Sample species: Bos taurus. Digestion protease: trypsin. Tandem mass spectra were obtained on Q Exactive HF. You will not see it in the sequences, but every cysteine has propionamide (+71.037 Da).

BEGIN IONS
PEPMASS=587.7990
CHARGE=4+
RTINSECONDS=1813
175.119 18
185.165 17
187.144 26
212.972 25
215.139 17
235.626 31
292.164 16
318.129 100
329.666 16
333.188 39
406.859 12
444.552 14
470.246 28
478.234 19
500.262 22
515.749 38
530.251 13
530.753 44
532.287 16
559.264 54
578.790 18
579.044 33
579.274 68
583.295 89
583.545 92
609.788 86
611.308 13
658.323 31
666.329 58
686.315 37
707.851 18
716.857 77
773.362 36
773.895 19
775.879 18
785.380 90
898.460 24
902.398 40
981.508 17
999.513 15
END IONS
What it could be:
1. EPYKGEVITLTSKEDSTHGTR [0.99]
Monoisotopic mass: 2347.1656 Da
Share of listed intensity explained: 72%
Bonds covered: 11 of 20
Protein match: Dihydropyrimidinase (DPYS, E1BFN6)
Residues: 528-548
Fragment annotation: 175.119 -> y1; 333.188 -> y3; 470.246 -> y4; 235.626 -> y4++; 658.323 -> y6; 329.666 -> y6++; 773.362 -> y7; 902.398 -> y8; 515.749 -> y9++; 559.264 -> y10++; 609.788 -> y11++; 406.859 -> y11+++; 666.329 -> y12++; 444.552 -> y12+++; 716.857 -> y13++; 478.234 -> y13+++; 707.851 -> y13-H2O++; 686.315 -> b6-H2O; 785.380 -> b7-H2O; 898.460 -> b8-H2O; 999.513 -> b9-H2O; 500.262 -> b9-H2O++; 583.295 -> p-H2O++++; 583.545 -> p-NH3++++; 187.144 -> internal IT-CO; 215.139 -> internal IT; 292.164 -> internal YK